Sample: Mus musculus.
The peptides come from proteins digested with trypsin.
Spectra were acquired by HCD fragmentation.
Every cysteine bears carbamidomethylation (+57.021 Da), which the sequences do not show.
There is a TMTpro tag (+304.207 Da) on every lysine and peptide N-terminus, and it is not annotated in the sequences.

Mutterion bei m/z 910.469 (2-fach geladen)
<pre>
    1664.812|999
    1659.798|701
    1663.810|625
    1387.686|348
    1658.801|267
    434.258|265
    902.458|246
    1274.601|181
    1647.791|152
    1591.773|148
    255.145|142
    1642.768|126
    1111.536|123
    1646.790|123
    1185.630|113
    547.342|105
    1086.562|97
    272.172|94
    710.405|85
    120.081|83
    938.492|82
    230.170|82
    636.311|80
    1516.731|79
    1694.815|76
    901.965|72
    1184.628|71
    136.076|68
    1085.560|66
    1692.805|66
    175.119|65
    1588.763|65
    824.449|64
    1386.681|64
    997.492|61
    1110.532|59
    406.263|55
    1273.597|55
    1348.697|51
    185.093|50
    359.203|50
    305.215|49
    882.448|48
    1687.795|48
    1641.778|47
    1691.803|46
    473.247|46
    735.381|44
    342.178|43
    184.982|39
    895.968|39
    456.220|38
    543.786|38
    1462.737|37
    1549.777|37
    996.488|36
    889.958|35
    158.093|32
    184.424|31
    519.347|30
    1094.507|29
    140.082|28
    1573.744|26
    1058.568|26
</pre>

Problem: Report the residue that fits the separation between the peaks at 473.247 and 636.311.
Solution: Gap 163.064: tyrosine (Y), residue mass 163.063.

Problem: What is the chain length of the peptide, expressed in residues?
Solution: Its length is 12 residues.

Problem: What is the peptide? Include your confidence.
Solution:
- ELYNNFVYNSPR - 99%

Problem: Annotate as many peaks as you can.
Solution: b1 at 434.258, y2-NH3 at 255.145, b2 at 547.342, y2 at 272.172, b3 at 710.405, Imm-F at 120.081, b5 at 938.492, y5 at 636.311, p-NH3 2+ at 901.965, b7 at 1184.628, Imm-Y at 136.076, b6 at 1085.560, y1 at 175.119, b4 at 824.449, y11 at 1386.681, y9 at 1110.532, a1 at 406.263, y10 at 1273.597, y3 at 359.203, cleaved tag at 305.215, y7 at 882.448, y4 at 473.247, y6 at 735.381, y3-NH3 at 342.178, y4-NH3 at 456.220, y8 at 996.488, y1-NH3 at 158.093, a2 at 519.347

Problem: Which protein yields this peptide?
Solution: Actin nucleation-promoting factor WASL (Wasl, Q91YD9), residues 90 to 101.

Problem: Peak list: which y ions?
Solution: y1, y2, y3, y4, y5, y6, y7, y8, y9, y10 and y11.

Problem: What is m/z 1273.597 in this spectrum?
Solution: The peak at m/z 1273.597 comes from y10, that is, the last 10 residues (YNNFVYNSPR), charge 1+.